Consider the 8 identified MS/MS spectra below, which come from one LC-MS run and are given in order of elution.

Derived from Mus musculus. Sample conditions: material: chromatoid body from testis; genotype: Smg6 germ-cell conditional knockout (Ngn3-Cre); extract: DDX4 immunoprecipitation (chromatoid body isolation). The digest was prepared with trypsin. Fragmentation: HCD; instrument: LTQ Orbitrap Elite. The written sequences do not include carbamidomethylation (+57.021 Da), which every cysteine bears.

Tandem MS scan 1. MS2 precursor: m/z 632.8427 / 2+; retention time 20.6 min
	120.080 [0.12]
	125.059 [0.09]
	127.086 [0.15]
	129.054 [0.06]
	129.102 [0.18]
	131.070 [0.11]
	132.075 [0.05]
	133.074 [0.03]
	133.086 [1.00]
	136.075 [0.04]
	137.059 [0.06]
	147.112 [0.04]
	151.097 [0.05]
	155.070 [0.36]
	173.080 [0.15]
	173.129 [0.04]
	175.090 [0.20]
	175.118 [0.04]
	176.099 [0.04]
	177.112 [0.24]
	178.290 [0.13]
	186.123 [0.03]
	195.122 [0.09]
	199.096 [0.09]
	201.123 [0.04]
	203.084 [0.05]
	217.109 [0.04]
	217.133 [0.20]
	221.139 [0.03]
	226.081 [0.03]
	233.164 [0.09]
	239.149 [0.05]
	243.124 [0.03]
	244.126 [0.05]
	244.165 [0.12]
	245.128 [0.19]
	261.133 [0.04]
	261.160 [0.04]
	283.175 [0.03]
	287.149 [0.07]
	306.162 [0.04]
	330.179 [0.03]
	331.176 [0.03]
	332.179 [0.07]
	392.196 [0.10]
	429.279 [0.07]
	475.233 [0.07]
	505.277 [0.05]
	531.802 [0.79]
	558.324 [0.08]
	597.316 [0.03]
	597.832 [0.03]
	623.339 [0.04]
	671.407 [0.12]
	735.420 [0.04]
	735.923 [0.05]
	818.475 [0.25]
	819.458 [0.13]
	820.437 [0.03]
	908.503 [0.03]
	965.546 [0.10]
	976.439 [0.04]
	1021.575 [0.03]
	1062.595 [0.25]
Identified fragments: Imm-F 120.080, y1-H2O 129.102, y1 147.112, a2 175.090, b2 203.084, y2 244.165, GKP internal 283.175, PFF internal 392.196, y4 429.279, PFFL internal 505.277, y9++ 531.802, y5 558.324, y10++ 597.316, y6 671.407, y7 818.475, y8 965.546, y9 1062.595
Suggested sequence: AMPFFLEGKPK
Match confidence: 0.99
Alternatives: n/a
Theoretical neutral mass: 1263.6686 Da | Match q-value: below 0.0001 | Neutral mass: 1263.671 Da

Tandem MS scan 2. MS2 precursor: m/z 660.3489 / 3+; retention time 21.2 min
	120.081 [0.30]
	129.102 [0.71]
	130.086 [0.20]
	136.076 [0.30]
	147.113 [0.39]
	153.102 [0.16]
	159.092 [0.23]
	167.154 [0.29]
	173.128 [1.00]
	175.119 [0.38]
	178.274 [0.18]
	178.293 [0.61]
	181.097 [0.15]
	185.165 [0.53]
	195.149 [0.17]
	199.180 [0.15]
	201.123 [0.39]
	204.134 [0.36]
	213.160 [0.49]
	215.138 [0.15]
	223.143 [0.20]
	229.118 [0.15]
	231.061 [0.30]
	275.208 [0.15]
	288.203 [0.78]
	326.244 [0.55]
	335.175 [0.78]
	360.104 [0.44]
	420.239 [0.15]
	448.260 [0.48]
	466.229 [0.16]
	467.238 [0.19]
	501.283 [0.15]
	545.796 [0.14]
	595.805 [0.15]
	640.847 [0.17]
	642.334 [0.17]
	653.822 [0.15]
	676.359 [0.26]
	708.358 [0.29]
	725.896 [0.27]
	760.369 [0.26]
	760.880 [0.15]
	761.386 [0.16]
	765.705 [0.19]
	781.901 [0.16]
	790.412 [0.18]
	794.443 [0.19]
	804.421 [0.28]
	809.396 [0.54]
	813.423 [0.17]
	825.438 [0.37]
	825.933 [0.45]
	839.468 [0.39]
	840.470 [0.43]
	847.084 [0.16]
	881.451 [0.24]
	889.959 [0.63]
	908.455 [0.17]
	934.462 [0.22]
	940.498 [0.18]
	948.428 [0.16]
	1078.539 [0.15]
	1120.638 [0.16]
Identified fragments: y1-H2O 129.102, y1-NH3 130.086, y1 147.113, a2 173.128, b2 201.123, y2 204.134, y12++ 676.359, y13++ 725.896, y15++ 825.438, y15++ isotope 825.933, y16-NH3++ 881.451, y16++ 889.959, b17-NH3++ 908.455
Suggested sequence: SLEAQVAHADQQLRDLGK
Match confidence: 0.90
Alternatives: n/a
Theoretical neutral mass: 1978.0232 Da | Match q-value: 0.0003 | Neutral mass: 1978.025 Da

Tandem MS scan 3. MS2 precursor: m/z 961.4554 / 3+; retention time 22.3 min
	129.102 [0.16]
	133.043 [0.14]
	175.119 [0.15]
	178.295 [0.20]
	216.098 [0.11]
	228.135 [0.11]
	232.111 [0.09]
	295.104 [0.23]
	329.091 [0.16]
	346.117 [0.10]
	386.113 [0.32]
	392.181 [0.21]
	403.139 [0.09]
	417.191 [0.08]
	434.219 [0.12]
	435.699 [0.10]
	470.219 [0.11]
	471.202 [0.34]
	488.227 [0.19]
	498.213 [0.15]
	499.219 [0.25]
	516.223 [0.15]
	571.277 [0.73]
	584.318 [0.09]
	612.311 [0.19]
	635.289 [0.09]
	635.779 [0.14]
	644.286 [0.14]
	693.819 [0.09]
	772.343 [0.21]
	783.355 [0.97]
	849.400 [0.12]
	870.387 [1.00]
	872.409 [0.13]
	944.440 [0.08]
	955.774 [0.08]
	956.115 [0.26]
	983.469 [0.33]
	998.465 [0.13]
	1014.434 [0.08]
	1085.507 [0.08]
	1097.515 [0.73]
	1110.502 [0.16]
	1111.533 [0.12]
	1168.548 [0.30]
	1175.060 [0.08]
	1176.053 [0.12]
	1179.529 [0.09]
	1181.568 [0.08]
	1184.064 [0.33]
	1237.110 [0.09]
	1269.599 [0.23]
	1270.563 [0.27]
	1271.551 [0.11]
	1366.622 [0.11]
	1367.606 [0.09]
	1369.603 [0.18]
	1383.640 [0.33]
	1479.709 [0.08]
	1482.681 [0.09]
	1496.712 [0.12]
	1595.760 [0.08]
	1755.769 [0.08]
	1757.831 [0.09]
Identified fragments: Imm-C(cam) 133.043, y1 175.119, NT internal 216.098, LN internal 228.135, b3-NH3 329.091, b3 346.117, b4-NH3 386.113, y6++ 392.181, b4 403.139, y3-NH3 417.191, y3 434.219, y7++ 435.699, a5 488.227, b5-H2O 498.213, b5 516.223, y4 571.277, PTHYI internal 612.311, b11++ 644.286, b12++ 693.819, PTHYIC internal 772.343, y6 783.355, y7 870.387, precursor-NH3+++ 955.774, precursor-NH3+++ isotope 956.115, y8 983.469, b18-NH3++ 998.465, y9 1097.515, b10-NH3 1110.502, y10 1168.548, y20-H2O++ 1175.060, y20++ 1184.064, y11 1269.599, y12-NH3 1366.622, b12-NH3 1369.603, y12 1383.640, y13-NH3 1479.709, b13-NH3 1482.681, y13 1496.712
Suggested sequence: QGCGIPTHYICVLNTANLSPDHMQR
Match confidence: 0.99
Alternatives: n/a
Theoretical neutral mass: 2881.3422 Da | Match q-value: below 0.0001 | Neutral mass: 2881.344 Da

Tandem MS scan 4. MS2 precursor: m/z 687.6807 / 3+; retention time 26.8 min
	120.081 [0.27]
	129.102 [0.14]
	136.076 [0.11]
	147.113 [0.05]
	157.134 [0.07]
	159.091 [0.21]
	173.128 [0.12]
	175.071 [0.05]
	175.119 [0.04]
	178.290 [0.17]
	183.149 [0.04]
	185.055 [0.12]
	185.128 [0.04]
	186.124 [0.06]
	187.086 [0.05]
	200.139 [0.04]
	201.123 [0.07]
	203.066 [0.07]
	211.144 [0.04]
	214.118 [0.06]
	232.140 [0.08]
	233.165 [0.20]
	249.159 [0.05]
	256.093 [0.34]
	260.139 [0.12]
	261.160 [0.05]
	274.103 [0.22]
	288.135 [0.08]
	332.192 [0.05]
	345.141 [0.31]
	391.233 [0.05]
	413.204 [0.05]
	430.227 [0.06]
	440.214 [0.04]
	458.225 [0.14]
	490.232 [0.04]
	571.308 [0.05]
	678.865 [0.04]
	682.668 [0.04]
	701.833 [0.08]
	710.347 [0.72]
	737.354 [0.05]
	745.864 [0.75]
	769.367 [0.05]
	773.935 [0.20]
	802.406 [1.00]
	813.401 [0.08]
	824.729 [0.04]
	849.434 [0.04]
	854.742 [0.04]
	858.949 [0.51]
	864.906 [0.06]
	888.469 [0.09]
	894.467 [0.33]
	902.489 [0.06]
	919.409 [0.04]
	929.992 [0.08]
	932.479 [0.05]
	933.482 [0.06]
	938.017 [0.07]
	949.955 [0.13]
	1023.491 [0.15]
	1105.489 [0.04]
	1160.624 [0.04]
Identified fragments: Imm-F 120.081, AL-CO internal 157.134, a2 175.071, y1 175.119, PL-CO internal 183.149, b2-H2O 185.055, AL internal 185.128, b2 203.066, PL internal 211.144, y2 232.140, LF-CO internal 233.165, b3-H2O 256.093, LF internal 261.160, b3 274.103, b4 345.141, a5 430.227, b5-H2O 440.214, b5 458.225, b6 571.308, y12-NH3++ 701.833, y12++ 710.347, y13-NH3++ 737.354, y13++ 745.864, y14++ 802.406, y15++ 858.949, y16++ 894.467, y17++ 929.992
Suggested sequence: DSAALLAPLFSEEEAREGR
Match confidence: 0.90
Alternatives: n/a
Theoretical neutral mass: 2060.0174 Da | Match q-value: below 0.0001 | Neutral mass: 2060.020 Da

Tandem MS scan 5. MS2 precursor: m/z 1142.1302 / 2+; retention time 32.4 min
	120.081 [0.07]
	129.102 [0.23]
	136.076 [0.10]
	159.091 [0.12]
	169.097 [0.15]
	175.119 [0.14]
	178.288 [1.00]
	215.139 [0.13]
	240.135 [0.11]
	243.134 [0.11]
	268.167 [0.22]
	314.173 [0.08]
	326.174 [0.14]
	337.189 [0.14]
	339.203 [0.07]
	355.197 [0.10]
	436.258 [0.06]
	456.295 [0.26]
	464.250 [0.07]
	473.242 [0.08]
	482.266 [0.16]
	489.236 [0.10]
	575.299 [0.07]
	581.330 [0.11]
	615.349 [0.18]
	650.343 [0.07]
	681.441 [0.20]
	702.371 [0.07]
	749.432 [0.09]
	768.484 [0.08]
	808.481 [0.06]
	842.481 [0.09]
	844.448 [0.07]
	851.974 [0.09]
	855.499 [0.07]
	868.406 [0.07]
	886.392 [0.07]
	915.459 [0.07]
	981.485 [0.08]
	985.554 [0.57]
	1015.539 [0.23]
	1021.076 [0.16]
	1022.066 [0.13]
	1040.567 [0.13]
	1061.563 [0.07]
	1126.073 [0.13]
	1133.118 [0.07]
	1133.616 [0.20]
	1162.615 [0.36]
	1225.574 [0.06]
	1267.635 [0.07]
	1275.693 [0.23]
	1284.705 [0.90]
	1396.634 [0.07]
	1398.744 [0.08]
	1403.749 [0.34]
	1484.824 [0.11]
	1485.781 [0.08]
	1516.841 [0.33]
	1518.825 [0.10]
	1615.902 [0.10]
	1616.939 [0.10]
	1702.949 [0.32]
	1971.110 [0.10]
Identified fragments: Imm-F 120.081, AP internal 169.097, y1 175.119, a2 215.139, APA internal 240.135, b2 243.134, PAV internal 268.167, b3 314.173, APAV internal 339.203, PAVS internal 355.197, y4 456.295, b5-H2O 464.250, b5 482.266, b6 581.330, b7-H2O 650.343, y6 681.441, y12++ 702.371, b8-H2O 749.432, y7 768.484, y15++ 851.974, y8 855.499, y18++ 985.554, y9 1015.539, y19++ 1021.076, precursor-H2O++ 1133.118, precursor-NH3++ 1133.616, y10 1162.615, y11 1275.693, y12 1403.749, y13 1516.841, y14 1615.902, y15 1702.949
Suggested sequence: ELAPAVSVLQLFCSSPKPALR
Match confidence: 0.99
Alternatives: n/a
Theoretical neutral mass: 2282.2457 Da | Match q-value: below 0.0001 | Neutral mass: 2282.246 Da

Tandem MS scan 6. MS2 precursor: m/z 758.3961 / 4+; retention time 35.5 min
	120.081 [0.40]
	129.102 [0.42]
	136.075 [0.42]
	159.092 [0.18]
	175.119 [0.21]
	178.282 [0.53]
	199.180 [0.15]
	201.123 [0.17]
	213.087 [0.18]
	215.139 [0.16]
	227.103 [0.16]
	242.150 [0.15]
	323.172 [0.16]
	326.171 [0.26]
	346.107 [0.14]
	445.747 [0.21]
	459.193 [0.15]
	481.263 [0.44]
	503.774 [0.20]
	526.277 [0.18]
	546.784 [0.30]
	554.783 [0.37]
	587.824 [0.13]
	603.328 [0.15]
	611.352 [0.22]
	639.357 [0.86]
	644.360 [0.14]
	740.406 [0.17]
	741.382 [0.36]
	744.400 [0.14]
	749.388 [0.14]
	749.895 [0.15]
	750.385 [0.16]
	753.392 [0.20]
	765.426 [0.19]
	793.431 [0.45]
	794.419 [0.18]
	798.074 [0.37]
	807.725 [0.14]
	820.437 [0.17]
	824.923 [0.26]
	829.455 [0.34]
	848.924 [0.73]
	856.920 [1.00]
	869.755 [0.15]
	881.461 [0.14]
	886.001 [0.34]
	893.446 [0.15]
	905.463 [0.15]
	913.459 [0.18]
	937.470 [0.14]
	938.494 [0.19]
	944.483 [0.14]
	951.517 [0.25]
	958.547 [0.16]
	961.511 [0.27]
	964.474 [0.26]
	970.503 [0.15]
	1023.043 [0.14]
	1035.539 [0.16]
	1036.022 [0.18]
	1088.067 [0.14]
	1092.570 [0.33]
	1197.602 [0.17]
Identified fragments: Imm-Y 136.075, y1 175.119, PGPA internal 323.172, b10++ 445.747, b11++ 481.263, b6 526.277, b12++ 546.784, b13++ 603.328, b7 639.357, b9 793.431, y21+++ 798.074, b17-H2O++ 820.437, y14-CH4SO++ 824.923, b17++ 829.455, y14++ 856.920, y15-CH4SO++ 881.461, y15++ 913.459, y8 937.470, b11-NH3 944.483, b11 961.511, y17++ 1035.539, b12 1092.570
Suggested sequence: RGPGGTLPGPAMLIPELCYLTGLTDKM[+15.9949]R
Match confidence: 0.85
Alternatives: n/a
Theoretical neutral mass: 3029.5501 Da | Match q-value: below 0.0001 | Neutral mass: 3029.555 Da

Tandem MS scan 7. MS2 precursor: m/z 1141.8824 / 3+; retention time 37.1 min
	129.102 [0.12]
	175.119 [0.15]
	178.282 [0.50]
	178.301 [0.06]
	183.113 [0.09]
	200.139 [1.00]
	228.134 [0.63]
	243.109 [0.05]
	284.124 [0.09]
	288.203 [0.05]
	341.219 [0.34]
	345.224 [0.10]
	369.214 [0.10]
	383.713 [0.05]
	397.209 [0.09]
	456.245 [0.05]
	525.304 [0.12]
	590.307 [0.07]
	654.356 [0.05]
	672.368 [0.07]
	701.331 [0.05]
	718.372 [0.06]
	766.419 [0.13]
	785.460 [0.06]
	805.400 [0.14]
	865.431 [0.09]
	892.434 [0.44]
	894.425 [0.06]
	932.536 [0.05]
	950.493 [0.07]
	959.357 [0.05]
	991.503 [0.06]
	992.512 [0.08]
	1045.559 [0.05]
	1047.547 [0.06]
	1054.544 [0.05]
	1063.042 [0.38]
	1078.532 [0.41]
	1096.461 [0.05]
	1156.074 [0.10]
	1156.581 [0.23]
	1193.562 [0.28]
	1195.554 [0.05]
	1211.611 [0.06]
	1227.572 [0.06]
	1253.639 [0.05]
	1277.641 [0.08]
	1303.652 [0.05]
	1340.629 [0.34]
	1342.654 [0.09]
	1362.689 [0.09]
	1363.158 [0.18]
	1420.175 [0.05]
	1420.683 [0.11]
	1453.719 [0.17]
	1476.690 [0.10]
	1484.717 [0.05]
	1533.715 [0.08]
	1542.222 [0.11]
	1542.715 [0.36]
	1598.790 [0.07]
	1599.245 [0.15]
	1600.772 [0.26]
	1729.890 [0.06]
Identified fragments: y1 175.119, a2 200.139, b2 228.134, NQ internal 243.109, PEG internal 284.124, y2 288.203, b3 341.219, y3 345.224, PEGL internal 397.209, b4 456.245, PEGLK internal 525.304, y5 590.307, PEGLKF internal 672.368, y6-NH3 701.331, y6 718.372, y7 805.400, y8 892.434, y9 991.503, y19-NH3++ 1054.544, y19++ 1063.042, y10 1078.532, b10-NH3 1096.461, y20++ 1156.074, y20++ isotope 1156.581, y11 1193.562, y21-NH3++ 1211.611, y12 1340.629, y25++ 1420.175, y25++ isotope 1420.683, y13 1453.719, y26++ 1484.717, y27-NH3++ 1533.715, y27++ 1542.222, y27++ isotope 1542.715, y14 1600.772
Suggested sequence: NLIDEDGNNQWPEGLKFLFDSVSSQNMGLR
Match confidence: 0.99
Alternatives: n/a
Theoretical neutral mass: 3422.6201 Da | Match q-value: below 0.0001 | Neutral mass: 3422.625 Da

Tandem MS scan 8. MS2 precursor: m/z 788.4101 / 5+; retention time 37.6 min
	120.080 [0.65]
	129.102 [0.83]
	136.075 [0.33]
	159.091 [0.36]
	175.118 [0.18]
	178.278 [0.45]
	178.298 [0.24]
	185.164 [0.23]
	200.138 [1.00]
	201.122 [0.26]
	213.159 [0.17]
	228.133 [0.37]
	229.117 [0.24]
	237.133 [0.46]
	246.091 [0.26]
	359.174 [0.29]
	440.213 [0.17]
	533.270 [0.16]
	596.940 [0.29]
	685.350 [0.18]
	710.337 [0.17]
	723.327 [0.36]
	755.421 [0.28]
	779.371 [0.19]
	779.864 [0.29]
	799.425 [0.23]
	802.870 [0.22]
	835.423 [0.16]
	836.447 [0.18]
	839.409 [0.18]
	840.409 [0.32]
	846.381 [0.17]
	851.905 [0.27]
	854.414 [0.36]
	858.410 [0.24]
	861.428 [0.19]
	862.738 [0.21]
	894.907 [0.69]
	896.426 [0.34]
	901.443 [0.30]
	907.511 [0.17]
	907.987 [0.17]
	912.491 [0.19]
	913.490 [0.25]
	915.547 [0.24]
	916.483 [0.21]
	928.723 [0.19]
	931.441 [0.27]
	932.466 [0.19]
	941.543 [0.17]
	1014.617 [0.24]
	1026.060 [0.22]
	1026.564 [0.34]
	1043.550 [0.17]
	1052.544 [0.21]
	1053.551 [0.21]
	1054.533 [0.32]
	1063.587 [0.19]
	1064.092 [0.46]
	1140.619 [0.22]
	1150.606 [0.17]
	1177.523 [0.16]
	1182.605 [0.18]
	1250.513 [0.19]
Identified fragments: Imm-F 120.080, y1-H2O 129.102, Imm-Y 136.075, Imm-W 159.091, a2 200.138, b2 228.133, y14+++ 596.940, b7 799.425, y12++ 802.870, y13++ 846.381, y14++ 894.907, y7 931.441, b18++ 1026.060, b18++ isotope 1026.564, b10 1140.619
Suggested sequence: NINITKDLLDLLVEAKQEVPSWLENMAFEHHYK
Match confidence: 0.90
Alternatives: n/a
Theoretical neutral mass: 3937.0084 Da | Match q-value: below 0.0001 | Neutral mass: 3937.014 Da